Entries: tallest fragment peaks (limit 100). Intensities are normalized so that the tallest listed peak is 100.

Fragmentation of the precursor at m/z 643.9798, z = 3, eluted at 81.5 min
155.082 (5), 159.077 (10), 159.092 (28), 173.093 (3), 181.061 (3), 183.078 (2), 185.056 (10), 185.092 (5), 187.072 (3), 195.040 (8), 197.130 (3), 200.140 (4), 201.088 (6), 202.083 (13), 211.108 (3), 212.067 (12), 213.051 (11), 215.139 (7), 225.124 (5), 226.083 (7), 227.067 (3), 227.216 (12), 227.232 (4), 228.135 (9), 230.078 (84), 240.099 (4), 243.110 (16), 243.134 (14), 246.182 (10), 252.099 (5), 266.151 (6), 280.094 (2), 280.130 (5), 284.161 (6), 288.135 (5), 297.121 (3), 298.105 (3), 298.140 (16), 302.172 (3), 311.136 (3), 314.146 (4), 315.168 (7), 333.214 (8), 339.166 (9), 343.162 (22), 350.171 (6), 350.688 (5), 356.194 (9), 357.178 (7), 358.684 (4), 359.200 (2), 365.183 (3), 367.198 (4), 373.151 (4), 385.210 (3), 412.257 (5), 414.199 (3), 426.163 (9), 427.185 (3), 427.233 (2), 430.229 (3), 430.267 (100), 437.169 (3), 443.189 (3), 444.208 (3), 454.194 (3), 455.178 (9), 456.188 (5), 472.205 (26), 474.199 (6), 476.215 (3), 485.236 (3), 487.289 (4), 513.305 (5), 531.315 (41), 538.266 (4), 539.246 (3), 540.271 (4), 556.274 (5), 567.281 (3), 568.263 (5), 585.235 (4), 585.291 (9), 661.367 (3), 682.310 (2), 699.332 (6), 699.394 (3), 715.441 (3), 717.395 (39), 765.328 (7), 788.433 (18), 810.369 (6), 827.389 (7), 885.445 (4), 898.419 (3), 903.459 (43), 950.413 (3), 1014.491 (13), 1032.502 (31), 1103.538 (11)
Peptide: DNIELNQAEN[+0.9840]AWTPSVK
Posterior probability: 99%
Close rivals: none close
Mods: deamidation on N10
Molecular formula: C83H128N22O31
Monoisotopic mass: 1928.9116 Da
Matched intensity: 80%
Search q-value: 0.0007
Protein match: Eukaryotic translation initiation factor 4 gamma 1a isoform X1 (eif4g1a, A0A8M3B020)
Precursor neutral mass: 1928.918 Da
Order taken from the database: D1-N2, V16-K17
Explained peaks: 159.077 int N[+0.9840]A-CO; 159.092 immonium W; 173.093 int AE-CO; 183.078 int AE-H2O; 185.092 int PS; 187.072 int N[+0.9840]A; 200.140 int NI-CO; 201.088 int AE; 202.083 a2; 212.067 b2-H2O; 213.051 b2-NH3; 215.139 int IE-CO; 225.124 int IE-H2O; 228.135 int NI; 230.078 b2; 243.110 int NQ; 243.134 int IE; 246.182 y2; 266.151 int PSV-H2O; 284.161 int PSV; 288.135 int WT; 314.146 int NQA; 315.168 a3; 333.214 y3; 339.166 int NIE-H2O; 343.162 b3; 350.688 y6-NH3++; 356.194 int LNQ; 357.178 int NIE; 359.200 y6++; 373.151 int N[+0.9840]AW; 385.210 int TPSV; 412.257 y4-H2O; 427.233 int LNQA; 430.267 y4; 443.189 int NQAE; 444.208 a4; 454.194 b4-H2O; 455.178 b4-NH3; 472.205 b4; 474.199 int N[+0.9840]AWT; 485.236 int ELNQ; 513.305 y5-H2O; 531.315 y5; 567.281 b5-H2O; 568.263 b5-NH3; 585.291 b5; 682.310 b6-NH3; 699.332 b6; 717.395 y6; 788.433 y7; 810.369 b7-NH3; 827.389 b7; 885.445 y8-H2O; 903.459 y8; 1014.491 y9-H2O; 1032.502 y9; 1103.538 y10

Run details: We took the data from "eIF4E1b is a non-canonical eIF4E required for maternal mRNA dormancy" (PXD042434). The sample comes from Danio rerio. Proteins were digested with trypsin. The peptide ions were fragmented by HCD.